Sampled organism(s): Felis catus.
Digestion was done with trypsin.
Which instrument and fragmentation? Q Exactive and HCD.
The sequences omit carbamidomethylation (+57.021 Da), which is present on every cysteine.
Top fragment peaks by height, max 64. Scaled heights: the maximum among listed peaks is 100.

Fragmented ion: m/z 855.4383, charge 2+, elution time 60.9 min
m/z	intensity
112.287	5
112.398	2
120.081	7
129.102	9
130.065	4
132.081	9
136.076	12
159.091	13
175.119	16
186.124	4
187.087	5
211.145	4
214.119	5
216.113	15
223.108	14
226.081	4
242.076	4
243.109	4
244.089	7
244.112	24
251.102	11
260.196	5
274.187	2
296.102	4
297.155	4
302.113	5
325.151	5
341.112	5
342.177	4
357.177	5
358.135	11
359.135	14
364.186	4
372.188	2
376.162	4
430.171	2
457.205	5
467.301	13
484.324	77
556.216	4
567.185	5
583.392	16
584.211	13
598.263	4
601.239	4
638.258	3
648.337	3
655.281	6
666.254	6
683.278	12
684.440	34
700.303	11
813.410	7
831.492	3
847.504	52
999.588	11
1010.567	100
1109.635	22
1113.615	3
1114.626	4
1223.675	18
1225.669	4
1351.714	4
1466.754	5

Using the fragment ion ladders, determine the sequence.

Neutral precursor mass: 1708.862 Da, from m/z 855.4383 at charge 2+.

Series: y; read from: C-terminus; start: water plus a proton (19.018):
y1 175.119: +156.101 = R
y2 274.187: +99.068 = V
y4 484.324: +210.137 = possibly L/I + P (order not shown)
y5 583.392: +99.068 = V
y6 684.440: +101.048 = T
y7 847.504: +163.064 = Y
y8 1010.567: +163.063 = Y
y9 1109.635: +99.068 = V
y10 1223.675: +114.040 = N
y12 1466.754: +243.079 = possibly D + Q, or E + N (order not shown)
Subtracting the last y ion from MH+: 243.12 = possibly D + K, or G + W, or R + S (order not shown)

b ions read from the N-terminal end; the starting point is a proton (1.007):
b? 359.135: +358.128 = a gap, left open
b? 601.239: +242.104 = possibly N + Q (order not shown)
b? 700.303: +99.064 = V

b 359.135 plus y 1466.754 differs from the neutral mass plus two protons by 115.01 = D
b 359.135 plus y 1223.675 differs from the neutral mass plus two protons by 128.07 = Q

From these steps alone: {243.12}DQNVYYTV{210.137}VR.

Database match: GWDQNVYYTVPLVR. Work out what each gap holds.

GW accounts for the 243.12 gap (calc. 243.101).
PL accounts for the 210.137 gap (calc. 210.137).
Peptide mass: 1708.857 Da (calculated).

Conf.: high, 99%
Interpreted peaks: immonium Y 136.076, immonium W 159.091, y1 175.119, internal NV-CO 186.124, internal PL 211.145, internal NV 214.119, a2 216.113, internal QN 243.109, y2 274.187, internal WD 302.113, internal QNV 342.177, internal DQN 358.135, b3 359.135, internal YTV 364.186, internal WDQ 430.171, internal DQNV 457.205, y4-NH3 467.301, y4 484.324, y5 583.392, b5-NH3 584.211, b5 601.239, b6-NH3 683.278, y6 684.440, b6 700.303, y7 847.504, y8 1010.567, y9 1109.635, y10 1223.675, y12 1466.754